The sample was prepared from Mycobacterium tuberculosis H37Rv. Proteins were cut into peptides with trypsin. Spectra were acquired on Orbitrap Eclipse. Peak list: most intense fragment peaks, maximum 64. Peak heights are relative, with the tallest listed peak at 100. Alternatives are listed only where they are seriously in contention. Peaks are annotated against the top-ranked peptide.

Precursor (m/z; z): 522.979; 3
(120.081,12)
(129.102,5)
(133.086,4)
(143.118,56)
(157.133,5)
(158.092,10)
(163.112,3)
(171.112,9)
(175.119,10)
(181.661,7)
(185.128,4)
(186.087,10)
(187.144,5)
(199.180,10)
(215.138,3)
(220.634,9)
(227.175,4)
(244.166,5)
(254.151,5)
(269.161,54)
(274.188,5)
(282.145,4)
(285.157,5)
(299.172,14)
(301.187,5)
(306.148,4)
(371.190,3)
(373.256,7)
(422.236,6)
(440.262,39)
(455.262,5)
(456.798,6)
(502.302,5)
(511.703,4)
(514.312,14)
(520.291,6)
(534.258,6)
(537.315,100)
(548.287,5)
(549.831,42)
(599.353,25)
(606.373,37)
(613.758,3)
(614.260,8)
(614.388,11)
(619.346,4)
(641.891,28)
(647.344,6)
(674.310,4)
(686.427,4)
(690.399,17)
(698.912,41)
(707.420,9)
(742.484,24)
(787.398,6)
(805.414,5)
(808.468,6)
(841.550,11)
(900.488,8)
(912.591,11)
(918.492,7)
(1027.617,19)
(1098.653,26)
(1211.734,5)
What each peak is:
y2+ +PK	244.166
y3+ +G	301.187
y6+ +VTL	614.388
y7+ +K	742.484
y8+ +V	841.550
y9+ +A	912.591
y9++	456.798
y10+ +D	1027.617
y10++	514.312
y11+ +A	1098.653
y11++	549.831
y12+ +L	1211.734
y12++	606.373
y13++ +A	641.891
y14++ +N	698.912
b2+ +GL	171.112
b3+ +N	285.157
y1-H2O+	129.102
y14-NH3++	690.399
a2+	143.118
internal-AL-CO	157.133
internal-NA-CO	158.092
internal-AL	185.128
internal-NA	186.087
internal-TL-CO	187.144
internal-TL	215.138
internal-LNA	299.172
internal-ALAD	371.190
Assignment: GLNALADAVKVTLGPK (prob. 99%)
Mods: none
Chemical formula: C70H123N19O21
Backbone bonds with an ion: 11 of 15
Protein: Chaperonin GroEL 2 (groEL2, P9WPE7)
Residues: 18-33
Protein's organism: Mycobacterium tuberculosis
Apparently also in the isolation window: LLGSFELTGIPPAPR (3+), giving y1+ 175.119, b2+ 227.175, y4+ 440.262, y5+ 537.315, b6+ 647.344, y7+ 707.420, y8+ 808.468, b9+ 918.492